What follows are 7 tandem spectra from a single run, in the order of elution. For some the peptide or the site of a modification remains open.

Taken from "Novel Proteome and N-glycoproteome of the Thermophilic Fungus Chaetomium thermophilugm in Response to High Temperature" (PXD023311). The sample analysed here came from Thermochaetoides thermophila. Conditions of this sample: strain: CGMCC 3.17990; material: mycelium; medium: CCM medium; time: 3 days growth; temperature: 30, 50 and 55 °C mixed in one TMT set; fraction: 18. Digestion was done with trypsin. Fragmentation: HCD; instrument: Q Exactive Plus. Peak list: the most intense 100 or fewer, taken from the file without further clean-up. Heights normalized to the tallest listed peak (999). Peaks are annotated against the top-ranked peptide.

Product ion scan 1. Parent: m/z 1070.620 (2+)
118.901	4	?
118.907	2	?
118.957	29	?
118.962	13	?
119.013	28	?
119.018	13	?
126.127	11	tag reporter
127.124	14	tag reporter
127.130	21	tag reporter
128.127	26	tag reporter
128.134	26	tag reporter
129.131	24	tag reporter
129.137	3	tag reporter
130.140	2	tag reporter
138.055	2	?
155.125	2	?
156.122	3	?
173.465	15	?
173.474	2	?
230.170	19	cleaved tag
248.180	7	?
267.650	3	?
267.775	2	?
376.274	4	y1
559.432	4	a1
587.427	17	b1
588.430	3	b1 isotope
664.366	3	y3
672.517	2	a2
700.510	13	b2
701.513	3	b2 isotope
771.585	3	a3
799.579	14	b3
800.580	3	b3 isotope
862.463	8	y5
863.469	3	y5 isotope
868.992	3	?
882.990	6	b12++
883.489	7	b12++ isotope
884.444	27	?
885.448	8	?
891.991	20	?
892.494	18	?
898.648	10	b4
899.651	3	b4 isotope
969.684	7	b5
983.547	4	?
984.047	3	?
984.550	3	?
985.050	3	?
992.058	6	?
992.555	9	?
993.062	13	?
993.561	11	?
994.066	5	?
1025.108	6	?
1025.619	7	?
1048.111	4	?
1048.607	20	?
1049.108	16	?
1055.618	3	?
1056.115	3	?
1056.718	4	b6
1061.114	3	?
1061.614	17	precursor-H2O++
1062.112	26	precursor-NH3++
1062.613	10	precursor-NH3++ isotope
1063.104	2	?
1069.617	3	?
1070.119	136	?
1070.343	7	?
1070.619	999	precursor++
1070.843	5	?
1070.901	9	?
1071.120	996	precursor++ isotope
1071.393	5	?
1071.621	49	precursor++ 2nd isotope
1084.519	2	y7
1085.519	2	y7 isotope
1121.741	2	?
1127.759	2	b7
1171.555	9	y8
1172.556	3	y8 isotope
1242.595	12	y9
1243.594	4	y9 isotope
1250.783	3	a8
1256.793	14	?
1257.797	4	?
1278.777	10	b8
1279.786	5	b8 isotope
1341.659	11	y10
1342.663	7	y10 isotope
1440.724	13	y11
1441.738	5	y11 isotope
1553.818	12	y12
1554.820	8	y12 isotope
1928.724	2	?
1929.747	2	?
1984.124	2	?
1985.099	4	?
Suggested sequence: (+229.16)-K(+229.16)LVVASAEPTC(+57.02)QK(+229.16) with a sodium ion in place of a proton (+21.982 Da) (unlocalised)
Estimated probability: 90%
Precursor neutral mass: 2139.225 Da

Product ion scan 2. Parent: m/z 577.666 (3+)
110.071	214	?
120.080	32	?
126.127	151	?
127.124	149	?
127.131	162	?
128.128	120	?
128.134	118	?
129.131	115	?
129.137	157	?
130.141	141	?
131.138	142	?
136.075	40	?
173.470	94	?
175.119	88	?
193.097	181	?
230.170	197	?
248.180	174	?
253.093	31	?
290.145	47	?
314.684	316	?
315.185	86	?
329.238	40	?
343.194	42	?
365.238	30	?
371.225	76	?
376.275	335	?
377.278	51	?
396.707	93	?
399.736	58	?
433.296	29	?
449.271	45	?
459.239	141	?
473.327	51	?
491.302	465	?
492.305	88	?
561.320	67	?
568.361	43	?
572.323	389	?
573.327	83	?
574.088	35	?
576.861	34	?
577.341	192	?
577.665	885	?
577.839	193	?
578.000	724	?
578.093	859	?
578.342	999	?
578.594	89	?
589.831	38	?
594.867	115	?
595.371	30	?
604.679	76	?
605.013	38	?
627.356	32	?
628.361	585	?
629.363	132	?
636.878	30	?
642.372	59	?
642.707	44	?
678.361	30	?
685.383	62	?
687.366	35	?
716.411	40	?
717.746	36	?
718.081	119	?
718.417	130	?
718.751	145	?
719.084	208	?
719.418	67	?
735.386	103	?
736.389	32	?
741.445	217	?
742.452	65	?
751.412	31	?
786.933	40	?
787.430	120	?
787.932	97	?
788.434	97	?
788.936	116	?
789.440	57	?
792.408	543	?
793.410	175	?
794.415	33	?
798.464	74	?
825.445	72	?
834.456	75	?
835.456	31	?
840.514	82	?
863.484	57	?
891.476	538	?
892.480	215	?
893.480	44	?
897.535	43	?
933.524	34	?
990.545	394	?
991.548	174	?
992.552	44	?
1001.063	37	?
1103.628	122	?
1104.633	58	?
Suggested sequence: unidentified
Precursor neutral mass: 1729.976 Da

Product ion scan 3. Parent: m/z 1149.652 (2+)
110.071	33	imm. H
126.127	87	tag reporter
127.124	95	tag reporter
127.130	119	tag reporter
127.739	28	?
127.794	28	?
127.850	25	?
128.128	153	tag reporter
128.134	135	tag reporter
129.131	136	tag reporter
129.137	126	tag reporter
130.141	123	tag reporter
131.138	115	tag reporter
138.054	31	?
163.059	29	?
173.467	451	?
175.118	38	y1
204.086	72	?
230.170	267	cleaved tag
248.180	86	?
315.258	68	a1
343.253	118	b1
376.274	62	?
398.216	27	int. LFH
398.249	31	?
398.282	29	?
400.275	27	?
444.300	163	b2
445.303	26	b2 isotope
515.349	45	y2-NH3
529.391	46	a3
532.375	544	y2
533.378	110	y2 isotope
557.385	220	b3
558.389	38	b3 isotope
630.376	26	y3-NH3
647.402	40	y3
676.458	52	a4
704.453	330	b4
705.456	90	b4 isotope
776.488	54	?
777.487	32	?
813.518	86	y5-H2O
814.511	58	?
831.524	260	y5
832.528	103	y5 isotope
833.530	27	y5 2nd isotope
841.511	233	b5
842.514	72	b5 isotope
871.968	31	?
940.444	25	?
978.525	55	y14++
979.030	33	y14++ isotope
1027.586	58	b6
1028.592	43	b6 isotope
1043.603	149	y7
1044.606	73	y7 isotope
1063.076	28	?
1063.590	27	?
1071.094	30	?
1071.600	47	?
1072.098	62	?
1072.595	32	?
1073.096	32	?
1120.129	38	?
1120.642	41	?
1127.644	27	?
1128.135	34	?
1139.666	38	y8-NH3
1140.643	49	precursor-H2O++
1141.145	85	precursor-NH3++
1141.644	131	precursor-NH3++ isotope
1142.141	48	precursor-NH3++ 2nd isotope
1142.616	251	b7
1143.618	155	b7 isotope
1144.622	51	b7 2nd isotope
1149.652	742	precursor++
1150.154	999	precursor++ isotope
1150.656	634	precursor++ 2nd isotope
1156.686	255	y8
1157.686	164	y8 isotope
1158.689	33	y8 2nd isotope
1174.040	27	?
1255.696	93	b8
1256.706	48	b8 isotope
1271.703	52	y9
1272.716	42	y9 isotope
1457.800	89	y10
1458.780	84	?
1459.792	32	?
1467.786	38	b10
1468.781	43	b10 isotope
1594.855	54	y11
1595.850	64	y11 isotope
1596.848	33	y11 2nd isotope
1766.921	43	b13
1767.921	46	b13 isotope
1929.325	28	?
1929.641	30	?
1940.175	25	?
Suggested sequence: (+229.16)-ITLFHWDLPDALDK(+229.16)R
Estimated probability: 99%
Molecular formula: C102[13C]8H170N24[15N]2O27; Precursor neutral mass: 2297.289 Da

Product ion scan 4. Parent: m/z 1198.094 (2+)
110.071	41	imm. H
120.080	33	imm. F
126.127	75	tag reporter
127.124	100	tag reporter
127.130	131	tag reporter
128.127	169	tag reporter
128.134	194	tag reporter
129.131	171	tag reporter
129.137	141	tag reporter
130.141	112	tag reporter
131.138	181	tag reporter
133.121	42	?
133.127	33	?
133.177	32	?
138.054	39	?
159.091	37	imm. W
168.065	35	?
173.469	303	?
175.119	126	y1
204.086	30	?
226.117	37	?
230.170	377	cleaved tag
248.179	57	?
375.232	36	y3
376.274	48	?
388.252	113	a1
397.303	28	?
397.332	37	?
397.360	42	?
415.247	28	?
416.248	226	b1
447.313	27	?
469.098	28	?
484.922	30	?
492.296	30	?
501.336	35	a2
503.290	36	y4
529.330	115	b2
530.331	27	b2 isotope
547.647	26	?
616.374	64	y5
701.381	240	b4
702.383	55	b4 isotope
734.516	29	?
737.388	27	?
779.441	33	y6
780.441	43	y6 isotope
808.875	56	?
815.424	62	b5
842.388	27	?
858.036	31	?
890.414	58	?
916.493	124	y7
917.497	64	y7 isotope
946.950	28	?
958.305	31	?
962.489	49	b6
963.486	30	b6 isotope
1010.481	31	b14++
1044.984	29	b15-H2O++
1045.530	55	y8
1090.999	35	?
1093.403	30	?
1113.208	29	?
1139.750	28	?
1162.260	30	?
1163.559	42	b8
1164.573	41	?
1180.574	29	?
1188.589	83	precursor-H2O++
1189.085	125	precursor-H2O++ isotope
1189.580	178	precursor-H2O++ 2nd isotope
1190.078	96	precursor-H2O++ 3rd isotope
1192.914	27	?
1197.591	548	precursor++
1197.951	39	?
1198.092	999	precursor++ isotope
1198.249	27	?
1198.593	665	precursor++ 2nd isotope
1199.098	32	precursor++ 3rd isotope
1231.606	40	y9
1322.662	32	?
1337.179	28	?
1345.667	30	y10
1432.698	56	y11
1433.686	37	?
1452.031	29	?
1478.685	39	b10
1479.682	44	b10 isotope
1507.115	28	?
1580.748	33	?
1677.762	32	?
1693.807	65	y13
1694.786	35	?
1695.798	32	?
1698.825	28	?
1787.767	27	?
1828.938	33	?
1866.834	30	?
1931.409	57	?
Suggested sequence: (+229.16)-WLGDNFSNWEHYLQSIR picked at isotope +1
Estimated probability: 99%
Molecular formula: C108[13C]4H157N28[15N]O30; Precursor neutral mass: 2394.173 Da (M+1 peak)

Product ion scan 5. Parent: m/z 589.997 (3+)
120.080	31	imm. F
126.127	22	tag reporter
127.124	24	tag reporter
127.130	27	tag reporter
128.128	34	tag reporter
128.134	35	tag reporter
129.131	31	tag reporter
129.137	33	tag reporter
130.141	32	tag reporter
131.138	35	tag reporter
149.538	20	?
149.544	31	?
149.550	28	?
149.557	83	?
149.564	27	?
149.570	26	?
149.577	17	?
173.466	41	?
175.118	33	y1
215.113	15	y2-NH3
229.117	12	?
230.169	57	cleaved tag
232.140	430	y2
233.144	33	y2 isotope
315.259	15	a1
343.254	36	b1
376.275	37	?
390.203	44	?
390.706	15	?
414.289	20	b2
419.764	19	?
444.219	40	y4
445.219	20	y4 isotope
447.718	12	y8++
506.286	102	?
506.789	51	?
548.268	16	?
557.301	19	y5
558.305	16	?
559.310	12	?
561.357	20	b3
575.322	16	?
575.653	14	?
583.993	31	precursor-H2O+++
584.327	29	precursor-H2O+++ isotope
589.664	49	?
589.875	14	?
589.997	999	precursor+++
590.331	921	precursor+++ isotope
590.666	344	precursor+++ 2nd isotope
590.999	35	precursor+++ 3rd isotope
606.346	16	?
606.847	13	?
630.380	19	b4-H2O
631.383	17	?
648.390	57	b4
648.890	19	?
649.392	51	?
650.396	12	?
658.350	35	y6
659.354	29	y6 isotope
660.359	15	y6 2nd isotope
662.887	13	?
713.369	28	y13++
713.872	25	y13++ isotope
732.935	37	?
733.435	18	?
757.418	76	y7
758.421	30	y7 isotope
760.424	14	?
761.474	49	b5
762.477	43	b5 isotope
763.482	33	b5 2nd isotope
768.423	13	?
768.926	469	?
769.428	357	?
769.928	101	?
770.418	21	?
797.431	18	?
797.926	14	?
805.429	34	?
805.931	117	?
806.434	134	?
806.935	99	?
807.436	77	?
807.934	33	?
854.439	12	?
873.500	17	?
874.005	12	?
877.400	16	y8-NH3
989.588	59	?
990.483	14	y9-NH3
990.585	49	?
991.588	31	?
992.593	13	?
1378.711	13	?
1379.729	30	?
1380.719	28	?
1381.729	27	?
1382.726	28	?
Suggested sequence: (+229.16)-IAFSLLDVTLPDGR with a sodium ion in place of a proton (+21.982 Da) (unlocalised)
Estimated probability: 90%
Precursor neutral mass: 1766.969 Da

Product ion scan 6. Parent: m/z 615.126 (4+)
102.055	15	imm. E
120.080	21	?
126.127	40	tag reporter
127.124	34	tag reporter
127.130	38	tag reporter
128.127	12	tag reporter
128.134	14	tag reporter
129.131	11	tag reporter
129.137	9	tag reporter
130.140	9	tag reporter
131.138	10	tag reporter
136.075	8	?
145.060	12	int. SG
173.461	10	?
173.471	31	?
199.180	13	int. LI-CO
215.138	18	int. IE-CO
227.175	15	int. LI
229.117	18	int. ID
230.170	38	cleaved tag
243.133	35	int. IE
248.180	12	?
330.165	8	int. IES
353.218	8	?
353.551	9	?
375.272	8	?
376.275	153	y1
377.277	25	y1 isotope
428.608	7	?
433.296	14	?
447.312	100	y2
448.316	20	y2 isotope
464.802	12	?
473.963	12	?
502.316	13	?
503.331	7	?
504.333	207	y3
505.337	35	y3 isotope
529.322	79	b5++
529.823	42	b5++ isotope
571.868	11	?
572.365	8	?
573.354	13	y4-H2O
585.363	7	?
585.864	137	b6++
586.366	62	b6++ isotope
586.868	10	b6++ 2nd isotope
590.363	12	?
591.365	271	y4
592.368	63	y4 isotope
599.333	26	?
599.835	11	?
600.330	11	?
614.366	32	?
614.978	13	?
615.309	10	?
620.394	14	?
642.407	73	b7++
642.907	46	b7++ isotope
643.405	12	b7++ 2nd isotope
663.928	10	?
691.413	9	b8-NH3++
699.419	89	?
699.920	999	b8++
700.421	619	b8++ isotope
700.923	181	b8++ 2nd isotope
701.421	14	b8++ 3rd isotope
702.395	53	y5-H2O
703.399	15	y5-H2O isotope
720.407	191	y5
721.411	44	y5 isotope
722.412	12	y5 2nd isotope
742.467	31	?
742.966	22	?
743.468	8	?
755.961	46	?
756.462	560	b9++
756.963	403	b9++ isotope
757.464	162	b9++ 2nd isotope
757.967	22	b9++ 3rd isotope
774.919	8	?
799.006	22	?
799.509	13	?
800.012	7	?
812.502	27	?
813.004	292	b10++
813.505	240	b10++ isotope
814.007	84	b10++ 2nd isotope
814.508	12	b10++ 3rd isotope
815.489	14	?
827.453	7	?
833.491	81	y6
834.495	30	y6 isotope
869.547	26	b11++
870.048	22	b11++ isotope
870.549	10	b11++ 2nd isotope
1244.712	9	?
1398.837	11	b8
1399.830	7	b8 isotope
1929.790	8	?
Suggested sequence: (+229.16)-GK(+229.16)LNE(+57.02)LIDIIIESGAK(+229.16)
Estimated probability: 40%
Alternatives: something unlisted (prob. 60%)
Precursor neutral mass: 2456.475 Da

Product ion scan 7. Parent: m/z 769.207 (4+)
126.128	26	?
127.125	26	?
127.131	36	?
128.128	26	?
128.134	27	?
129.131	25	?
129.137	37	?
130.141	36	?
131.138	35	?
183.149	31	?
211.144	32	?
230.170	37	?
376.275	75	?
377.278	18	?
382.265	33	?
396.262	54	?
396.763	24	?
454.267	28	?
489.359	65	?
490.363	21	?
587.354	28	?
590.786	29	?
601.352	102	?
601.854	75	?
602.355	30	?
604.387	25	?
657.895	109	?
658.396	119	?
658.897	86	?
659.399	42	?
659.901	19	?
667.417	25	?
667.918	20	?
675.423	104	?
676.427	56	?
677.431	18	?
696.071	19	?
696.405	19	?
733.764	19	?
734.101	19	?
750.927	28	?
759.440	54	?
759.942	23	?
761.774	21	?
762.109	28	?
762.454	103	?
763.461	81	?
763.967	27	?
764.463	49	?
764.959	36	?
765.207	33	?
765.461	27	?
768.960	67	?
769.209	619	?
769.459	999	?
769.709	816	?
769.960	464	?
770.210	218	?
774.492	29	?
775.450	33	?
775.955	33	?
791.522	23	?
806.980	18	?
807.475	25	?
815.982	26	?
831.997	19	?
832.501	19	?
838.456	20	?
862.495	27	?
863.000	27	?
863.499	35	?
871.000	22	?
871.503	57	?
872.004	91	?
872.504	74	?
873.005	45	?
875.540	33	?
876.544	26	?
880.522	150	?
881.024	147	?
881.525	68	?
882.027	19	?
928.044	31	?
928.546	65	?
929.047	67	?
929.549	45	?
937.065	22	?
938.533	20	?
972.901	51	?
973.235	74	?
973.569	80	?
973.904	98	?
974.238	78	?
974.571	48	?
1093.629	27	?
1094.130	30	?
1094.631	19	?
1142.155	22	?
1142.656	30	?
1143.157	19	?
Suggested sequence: unknown
Precursor neutral mass: 3072.799 Da